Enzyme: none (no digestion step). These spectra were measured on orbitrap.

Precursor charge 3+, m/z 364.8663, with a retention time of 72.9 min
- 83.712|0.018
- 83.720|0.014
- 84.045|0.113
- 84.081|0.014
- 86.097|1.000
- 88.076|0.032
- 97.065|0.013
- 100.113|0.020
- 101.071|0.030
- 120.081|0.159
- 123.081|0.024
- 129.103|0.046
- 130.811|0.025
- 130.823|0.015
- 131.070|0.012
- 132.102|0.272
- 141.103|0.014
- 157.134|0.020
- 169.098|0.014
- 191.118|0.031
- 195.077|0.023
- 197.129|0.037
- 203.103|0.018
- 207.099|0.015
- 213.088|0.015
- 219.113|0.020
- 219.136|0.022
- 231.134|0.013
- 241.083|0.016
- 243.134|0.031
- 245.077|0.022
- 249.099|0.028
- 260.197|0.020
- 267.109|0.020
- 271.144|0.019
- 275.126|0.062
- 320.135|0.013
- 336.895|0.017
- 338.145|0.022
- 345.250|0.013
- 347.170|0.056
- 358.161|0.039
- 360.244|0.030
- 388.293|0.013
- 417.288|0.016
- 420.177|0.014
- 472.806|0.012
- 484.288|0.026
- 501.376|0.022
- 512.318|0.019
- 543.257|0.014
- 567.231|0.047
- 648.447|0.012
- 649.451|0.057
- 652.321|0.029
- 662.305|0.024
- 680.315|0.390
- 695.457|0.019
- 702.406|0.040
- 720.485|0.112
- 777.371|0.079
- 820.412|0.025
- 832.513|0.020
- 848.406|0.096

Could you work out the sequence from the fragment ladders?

With m/z 364.8663 and charge 3+, the precursor has a neutral mass of 1091.577 Da.

Reading the b ions from the N-terminus, with a proton (1.007) as the start:
b2 275.126: +274.119 = a gap consistent with H + H
b4 567.231: +292.105 = maybe E + Y; order not shown
b5 680.315: +113.084 = L/I
b6 777.371: +97.056 = P
b7 848.406: +71.035 = A
The whole peptide (MH+ - H2O) lies 226.17 above the last b ion, matching a gap consistent with L/I + L/I

Sequence with mass gaps: (274.119 Da)(292.105 Da)LPA(226.17 Da). Read L as L or I.

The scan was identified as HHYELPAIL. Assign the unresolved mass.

HH accounts for the 274.119 gap (calc. 274.118).
YE accounts for the 292.105 gap (calc. 292.106).
IL accounts for the 226.17 gap (calc. 226.168).
Total: 1091.576 Da calculated, 1091.577 Da from the precursor.

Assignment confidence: very strong, 99%
Fragment assignments: 132.102 is y1, 275.126 is b2, 567.231 is b4, 680.315 is b5, 777.371 is b6, 848.406 is b7, 420.177 is b3-H2O, 662.305 is b5-H2O, 652.321 is a5, 820.412 is a7, 141.103 is internal-PA-CO, 169.098 is internal-PA, 243.134 is internal-EL, 543.257 is internal-HYEL, 84.045 is Imm-E-H2O, 86.097 is Imm-L/I